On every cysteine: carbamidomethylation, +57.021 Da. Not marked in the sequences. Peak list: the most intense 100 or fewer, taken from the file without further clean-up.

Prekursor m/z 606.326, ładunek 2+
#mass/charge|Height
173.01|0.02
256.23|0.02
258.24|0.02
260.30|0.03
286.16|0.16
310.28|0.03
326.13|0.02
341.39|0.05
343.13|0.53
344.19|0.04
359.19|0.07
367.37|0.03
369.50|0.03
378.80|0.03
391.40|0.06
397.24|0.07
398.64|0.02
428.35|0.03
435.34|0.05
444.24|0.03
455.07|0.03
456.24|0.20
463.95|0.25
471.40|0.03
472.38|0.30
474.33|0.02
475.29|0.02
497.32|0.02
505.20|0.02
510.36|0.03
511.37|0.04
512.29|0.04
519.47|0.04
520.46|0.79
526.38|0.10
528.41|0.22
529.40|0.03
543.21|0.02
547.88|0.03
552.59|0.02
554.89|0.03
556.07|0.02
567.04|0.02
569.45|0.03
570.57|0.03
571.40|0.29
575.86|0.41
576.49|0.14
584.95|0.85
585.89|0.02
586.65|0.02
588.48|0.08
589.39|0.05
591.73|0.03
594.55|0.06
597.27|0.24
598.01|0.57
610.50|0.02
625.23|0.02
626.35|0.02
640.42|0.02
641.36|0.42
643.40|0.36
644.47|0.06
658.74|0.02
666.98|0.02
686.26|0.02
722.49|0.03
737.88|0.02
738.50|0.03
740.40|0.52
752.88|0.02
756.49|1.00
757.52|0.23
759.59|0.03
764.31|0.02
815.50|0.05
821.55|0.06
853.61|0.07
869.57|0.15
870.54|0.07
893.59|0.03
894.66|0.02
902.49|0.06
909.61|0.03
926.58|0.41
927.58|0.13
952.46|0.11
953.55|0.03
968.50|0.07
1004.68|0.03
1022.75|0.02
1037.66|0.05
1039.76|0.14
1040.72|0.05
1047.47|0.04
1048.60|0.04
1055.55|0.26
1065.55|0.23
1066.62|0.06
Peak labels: 258.24: a2 | 260.30: y2 | 286.16: b2 | 343.13: b3 | 391.40: y3 | 428.35: a4 | 456.24: b4 | 463.95: y8(2+) | 510.36: y4-H2O | 520.46: y9(2+) | 528.41: y4 | 529.40: y4 isotope | 569.45: b5 | 597.27: parent-H2O(2+) | 626.35: y5-NH3 | 643.40: y5 | 644.47: y5 isotope | 738.50: y6-H2O | 756.49: y6 | 757.52: y6 isotope | 821.55: b7 | 869.57: y7 | 870.54: y7 isotope | 909.61: y8-NH3 | 926.58: y8 | 927.58: y8 isotope | 952.46: b8 | 953.55: b8 isotope | 1039.76: y9 | 1040.72: y9 isotope | 1065.55: b9 | 1066.62: b9 isotope
ID: [+43.0058]-ELGIIDHMIK (good, 90%)
Molecular formula: C53H90N14O16S
Explained intensity: 50%
Bond coverage: 9 of 9
Protein match: Acetyl-coenzyme A carboxylase carboxyl transferase subunit alpha (accA, O34847)
Position in protein: 256-265
Species: Bacillus subtilis
Measured neutral mass: 1210.637 Da

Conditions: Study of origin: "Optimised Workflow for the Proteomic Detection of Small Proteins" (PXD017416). Sampled organism(s): Bacillus subtilis subsp. subtilis str. 168. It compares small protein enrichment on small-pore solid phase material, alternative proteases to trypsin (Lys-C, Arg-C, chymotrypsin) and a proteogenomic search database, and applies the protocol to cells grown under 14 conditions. Sample details: strain: 168 trp+; material: cells; extract: Lys-C digest; method: LTQ Orbitrap Elite, CID. Peptides were generated by digestion with trypsin. Fragmentation method: CID. MS2 resolution: low (0.5 m/z tolerance).